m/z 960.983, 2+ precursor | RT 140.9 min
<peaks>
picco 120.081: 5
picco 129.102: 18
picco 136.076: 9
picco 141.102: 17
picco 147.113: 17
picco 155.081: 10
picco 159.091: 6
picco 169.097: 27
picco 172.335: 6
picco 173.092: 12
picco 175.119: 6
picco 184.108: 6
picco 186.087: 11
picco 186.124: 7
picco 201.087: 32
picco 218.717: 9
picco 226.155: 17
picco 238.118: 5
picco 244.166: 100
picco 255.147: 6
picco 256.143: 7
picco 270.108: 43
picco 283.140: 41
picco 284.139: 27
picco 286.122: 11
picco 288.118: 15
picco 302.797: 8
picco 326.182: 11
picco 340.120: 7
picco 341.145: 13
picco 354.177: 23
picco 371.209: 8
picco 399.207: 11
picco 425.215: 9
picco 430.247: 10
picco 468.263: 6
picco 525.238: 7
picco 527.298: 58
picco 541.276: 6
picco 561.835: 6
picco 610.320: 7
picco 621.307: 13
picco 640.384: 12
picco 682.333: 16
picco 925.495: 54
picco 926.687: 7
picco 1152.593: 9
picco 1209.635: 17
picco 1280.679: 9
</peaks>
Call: AESAPANAGGGLPGMLPWPK 99%
PTMs: none | Molecular formula: C86H133N23O25S | Calculated monoisotopic mass: 1919.9564 Da | Explained intensity: 80% | Bond coverage: 10 of 19 | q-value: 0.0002 | Protein's organism: Proteus mirabilis | Order not fixed by the main ion series: A1-E2, A4-N7, G9-L12, P13-M15
Assigned peaks:
ion	m/z
y1	147.11
y2	244.17
y3	430.25
y4	527.30
y5	640.38
y8	925.50
y12	1209.64
y13	1280.68
b2	201.09
b3	288.12
y1-H2O	129.10
y2-H2O	226.16
b3-H2O	270.11
b4-H2O	341.15
a2	173.09
internal AP-CO	141.10
internal PG	155.08
internal AP	169.10
internal AN	186.09
internal PW-CO	256.14
internal PAN	283.14
internal PW	284.14
internal PGM	286.12
internal APAN	354.18
internal LPGM	399.21
internal PGMLPW	682.33
Imm-W	159.09

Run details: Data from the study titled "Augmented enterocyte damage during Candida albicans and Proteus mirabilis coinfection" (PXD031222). The study's record names Candida albicans and Proteus mirabilis HI4320. Sample details: strain: HI4320; medium: KBM cell culture medium; treatment: none (unconditioned medium); time: 5 h. The enzyme used for digestion was trypsin. MS used: Q Exactive HF.